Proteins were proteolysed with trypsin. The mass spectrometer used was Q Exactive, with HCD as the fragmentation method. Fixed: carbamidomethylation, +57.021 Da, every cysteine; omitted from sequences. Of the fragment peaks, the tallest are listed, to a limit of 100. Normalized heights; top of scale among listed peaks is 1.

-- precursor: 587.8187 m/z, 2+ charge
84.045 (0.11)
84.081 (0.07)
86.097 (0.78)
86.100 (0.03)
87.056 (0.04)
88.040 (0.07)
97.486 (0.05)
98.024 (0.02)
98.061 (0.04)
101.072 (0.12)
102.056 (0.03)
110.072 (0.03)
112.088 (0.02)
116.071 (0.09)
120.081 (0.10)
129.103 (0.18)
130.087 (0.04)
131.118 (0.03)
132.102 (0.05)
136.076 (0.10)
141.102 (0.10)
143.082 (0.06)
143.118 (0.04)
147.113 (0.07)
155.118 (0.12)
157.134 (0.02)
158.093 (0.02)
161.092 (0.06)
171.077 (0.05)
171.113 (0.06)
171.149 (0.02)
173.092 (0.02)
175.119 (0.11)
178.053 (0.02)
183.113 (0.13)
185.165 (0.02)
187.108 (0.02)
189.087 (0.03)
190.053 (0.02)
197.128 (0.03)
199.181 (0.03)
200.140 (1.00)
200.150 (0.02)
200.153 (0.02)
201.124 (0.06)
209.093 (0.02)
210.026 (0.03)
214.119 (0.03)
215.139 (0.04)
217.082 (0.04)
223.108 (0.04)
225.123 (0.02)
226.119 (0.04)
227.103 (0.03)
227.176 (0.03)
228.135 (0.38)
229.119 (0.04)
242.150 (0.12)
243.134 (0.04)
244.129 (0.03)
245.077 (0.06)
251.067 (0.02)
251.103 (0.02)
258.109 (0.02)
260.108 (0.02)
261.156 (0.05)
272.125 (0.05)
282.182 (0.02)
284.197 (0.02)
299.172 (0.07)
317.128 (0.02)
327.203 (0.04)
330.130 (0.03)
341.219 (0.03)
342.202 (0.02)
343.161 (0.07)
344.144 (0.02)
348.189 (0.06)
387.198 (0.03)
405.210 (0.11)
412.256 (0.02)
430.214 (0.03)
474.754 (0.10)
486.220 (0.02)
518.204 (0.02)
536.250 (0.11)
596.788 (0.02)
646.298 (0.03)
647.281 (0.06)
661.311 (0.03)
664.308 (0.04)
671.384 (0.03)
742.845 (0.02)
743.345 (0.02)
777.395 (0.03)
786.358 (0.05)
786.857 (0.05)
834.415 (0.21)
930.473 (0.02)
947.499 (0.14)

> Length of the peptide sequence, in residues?
11 residues.

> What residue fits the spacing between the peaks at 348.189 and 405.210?
The interval measures 57.021 and matches glycine (G), residue mass 57.021.

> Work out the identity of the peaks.
y1 +K	147.113
y2 +N	261.156
y3 +S	348.189
y4 +G	405.210
y5 +M	536.250
y6 +Q	664.308
y7 +L	777.395
y8 +G	834.415
y9 +I	947.499
b2 +NI	228.135
b3 +I	341.219
y1-H2O	129.103
y1-NH3	130.087
y2-NH3	244.129
y4-H2O	387.198
y6-H2O	646.298
y6-NH3	647.281
y9-NH3	930.473
a1	87.056
a2	200.140
internal IG-CO	143.118
internal IG	171.113
internal II-CO	199.181
internal II	227.176
internal LQ	242.150
internal QM	260.108
internal IIG	284.197
internal GLQ	299.172
internal QMG	317.128
internal IGLQ	412.256
internal GLQM	430.214
immonium Q-NH3	84.045
immonium K-NH3	84.081
immonium L/I	86.097
immonium Q	101.072

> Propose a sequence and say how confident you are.
NIIGLQMGSNK
P(correct): 0.99

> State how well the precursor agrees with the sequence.
Calculated m/z 587.8161 implies an error of +4.5 ppm.